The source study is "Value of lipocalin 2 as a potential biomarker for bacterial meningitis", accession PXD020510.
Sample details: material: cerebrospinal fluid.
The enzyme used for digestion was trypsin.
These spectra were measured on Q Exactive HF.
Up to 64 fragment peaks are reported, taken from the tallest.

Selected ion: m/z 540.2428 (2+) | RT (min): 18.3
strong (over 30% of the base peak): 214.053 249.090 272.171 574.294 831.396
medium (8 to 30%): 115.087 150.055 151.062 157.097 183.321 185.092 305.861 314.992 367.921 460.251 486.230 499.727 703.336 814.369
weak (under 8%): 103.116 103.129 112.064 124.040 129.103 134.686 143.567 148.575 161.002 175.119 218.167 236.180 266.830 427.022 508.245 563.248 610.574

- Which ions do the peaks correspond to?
  175.119 (y1 +R) | 272.171 (y2 +P) | 460.251 (y4 +ST) | 574.294 (y5 +N) | 703.336 (y6 +E) | 831.396 (y7 +Q) | 249.090 (b2 +TM(ox)) | 814.369 (y7-17) | 185.092 (b2-64) | 508.245 (p-64^2+)

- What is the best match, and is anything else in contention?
  1. TM(ox)QENSTPR, near certain, 99%

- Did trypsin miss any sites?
  No.

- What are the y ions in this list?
  y1, y2, y4, y5, y6 and y7.